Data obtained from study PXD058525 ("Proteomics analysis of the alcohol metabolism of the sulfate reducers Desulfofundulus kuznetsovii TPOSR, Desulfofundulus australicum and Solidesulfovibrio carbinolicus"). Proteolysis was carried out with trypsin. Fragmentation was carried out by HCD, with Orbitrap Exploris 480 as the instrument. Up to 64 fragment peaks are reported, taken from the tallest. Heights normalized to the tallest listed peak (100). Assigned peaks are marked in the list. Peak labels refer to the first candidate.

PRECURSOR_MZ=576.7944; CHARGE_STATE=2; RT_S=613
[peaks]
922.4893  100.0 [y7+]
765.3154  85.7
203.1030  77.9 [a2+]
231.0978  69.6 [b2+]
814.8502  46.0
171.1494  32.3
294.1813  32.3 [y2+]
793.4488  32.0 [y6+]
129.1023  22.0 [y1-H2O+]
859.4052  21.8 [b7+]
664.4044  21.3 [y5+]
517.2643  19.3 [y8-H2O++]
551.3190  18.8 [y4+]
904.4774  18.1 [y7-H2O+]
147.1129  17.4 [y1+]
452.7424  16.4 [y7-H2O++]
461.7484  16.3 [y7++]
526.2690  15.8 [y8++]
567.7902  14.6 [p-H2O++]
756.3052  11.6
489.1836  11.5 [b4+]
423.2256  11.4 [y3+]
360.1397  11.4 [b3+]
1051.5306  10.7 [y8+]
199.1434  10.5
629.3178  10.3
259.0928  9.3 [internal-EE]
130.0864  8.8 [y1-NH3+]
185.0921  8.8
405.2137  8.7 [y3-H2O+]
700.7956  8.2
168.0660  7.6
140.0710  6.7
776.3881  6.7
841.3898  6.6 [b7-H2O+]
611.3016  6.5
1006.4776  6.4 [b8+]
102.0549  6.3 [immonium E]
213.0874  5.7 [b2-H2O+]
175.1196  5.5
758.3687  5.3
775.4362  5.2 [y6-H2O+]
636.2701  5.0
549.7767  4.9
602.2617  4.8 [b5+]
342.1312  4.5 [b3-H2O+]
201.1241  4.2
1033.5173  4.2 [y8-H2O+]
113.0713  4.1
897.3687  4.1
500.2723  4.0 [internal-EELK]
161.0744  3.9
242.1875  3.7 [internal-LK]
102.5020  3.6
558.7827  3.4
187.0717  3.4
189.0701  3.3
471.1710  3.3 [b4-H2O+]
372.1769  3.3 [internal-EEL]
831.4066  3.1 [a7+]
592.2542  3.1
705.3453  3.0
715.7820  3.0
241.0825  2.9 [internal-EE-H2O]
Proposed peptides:
1. TEEELKEFK | confident
Mods: none
Chemical formula: C51H81N11O19
Calculated mass: 1151.5710 Da
Precursor error: +2.8 ppm
Cleavages seen: 8 of 8
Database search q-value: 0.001
Measured neutral mass: 1151.574 Da